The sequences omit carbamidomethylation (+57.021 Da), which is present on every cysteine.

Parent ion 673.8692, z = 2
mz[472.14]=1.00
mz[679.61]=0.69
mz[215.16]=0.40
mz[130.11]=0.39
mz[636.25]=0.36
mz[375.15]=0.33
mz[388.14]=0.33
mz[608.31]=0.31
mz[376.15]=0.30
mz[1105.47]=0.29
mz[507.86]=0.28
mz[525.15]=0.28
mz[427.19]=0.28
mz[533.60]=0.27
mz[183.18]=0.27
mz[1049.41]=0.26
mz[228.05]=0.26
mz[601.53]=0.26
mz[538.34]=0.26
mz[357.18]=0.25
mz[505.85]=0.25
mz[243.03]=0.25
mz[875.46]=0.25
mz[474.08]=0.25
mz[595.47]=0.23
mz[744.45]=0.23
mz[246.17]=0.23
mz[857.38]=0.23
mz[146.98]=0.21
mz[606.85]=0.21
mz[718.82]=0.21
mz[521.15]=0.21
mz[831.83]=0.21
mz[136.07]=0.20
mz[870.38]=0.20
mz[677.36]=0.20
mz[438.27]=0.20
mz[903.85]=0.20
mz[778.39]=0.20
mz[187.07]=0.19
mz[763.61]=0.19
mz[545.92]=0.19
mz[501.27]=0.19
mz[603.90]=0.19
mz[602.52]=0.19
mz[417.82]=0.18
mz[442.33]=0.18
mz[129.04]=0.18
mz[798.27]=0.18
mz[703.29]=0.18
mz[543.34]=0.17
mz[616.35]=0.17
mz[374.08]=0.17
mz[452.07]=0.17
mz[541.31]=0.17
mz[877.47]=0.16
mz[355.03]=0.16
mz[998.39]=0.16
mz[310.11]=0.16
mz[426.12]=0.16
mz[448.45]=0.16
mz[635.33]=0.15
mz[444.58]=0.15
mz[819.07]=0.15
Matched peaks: y_1-H2O at 129.04, y_1-NH3 at 130.11, imm. Y at 136.07, y_1 at 146.98, a_2 at 215.16, y_2-H2O at 228.05, b_2 at 243.03, y_2 at 246.17, b_3 at 357.18, y_3 at 375.15, a_4 at 442.33, b_4-H2O at 452.07, y_4 at 472.14, y_10-H2O²⁺ at 608.31, y_5 at 635.33, b_7-H2O at 857.38, b_7 at 875.46, y_7 at 877.47
Peptide: IENINKYPEVK - 99%
Mods: none | Monoisotopic mass: 1345.7242 Da | Source protein: Fungal lipase-type domain-containing protein (Tery_3825, Q10Y05) | Species: Trichodesmium erythraeum | Precursor neutral mass: 1345.724 Da | Residues whose order the peaks leave open: I1-E2, N5-K6

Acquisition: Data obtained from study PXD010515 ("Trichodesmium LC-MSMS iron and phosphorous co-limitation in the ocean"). Origin (species): Trichodesmium erythraeum IMS101. Sample details: strain: IMS101. Digestion protease: trypsin. The instrument used was Orbitrap Fusion. Expect fragment mass errors of up to 0.5 m/z.